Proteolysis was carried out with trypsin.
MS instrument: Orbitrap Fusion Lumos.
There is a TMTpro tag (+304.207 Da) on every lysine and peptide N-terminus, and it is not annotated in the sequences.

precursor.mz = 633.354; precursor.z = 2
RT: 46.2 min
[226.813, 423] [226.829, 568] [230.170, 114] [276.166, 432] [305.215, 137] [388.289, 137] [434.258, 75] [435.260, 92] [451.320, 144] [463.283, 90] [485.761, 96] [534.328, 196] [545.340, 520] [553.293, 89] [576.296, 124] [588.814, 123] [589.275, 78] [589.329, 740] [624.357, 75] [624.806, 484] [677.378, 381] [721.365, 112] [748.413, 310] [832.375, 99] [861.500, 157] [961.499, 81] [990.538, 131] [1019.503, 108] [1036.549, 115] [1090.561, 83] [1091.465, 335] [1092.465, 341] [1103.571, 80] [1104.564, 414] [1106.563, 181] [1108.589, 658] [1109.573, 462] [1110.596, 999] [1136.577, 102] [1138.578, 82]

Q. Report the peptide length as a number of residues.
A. 9 residues in total.

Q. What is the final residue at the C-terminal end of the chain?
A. Arginine, R.

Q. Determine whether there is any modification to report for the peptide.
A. Yes, the peptide is modified: deamidation on N4.

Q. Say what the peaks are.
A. 276.17 y2 +TR, 589.33 y5 +AIE, 463.28 b2 +SA, 677.38 b4 +VN(deam), 748.41 b5 +A, 861.50 b6 +I, 990.54 b7 +E, 305.22 whole tag

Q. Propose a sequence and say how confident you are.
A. SAVN(deam)AIETR (confidence 0.99)

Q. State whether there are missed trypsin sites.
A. Missed cleavages: none.

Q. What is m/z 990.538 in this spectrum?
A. m/z 990.538: b7, the first 7 residues (SAVNAIE), charge 1+.